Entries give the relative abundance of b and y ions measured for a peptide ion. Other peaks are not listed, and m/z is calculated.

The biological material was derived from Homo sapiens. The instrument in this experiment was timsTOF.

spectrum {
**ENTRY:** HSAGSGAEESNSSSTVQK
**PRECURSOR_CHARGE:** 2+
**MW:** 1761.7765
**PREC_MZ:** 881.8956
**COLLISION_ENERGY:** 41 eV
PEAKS
296.135  11 (b3)
1027.408  100 (b11)
1066.501  56 (y10)
1266.581  51 (y12)
1288.504  71 (b14)
}

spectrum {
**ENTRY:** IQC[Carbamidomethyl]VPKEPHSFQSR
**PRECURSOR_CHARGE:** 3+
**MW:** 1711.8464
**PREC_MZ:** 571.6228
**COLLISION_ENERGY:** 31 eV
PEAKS
242.150  74 (b2)
381.188  64 (y6++)
390.210  77 (y3)
402.181  92 (b3)
429.714  81 (y7++)
537.278  38 (y4)
558.283  19 (y9++)
606.810  100 (y10++)
624.310  66 (y5)
656.344  100 (y11++)
736.359  45 (y12++)
761.369  9 (y6)
800.388  65 (y13++)
855.439  81 (b7)
858.422  83 (y7)
987.464  42 (y8)
1115.559  52 (y9)
1212.612  38 (y10)
}

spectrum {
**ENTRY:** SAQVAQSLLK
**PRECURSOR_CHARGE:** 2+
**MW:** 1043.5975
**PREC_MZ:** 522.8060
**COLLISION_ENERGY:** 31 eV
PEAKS
260.197  52 (y2)
287.135  39 (b3)
373.281  51 (y3)
386.203  83 (b4)
457.241  26 (b5)
460.313  51 (y4)
588.372  53 (y5)
659.409  89 (y6)
758.477  100 (y7)
886.536  44 (y8)
957.573  25 (y9)
}

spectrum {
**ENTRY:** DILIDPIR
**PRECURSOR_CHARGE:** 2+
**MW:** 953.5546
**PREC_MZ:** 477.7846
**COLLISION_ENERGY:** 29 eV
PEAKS
342.202  24 (b3)
385.256  42 (y3)
455.286  19 (b4)
500.283  27 (y4)
613.367  100 (y5)
726.451  47 (y6)
839.535  28 (y7)
}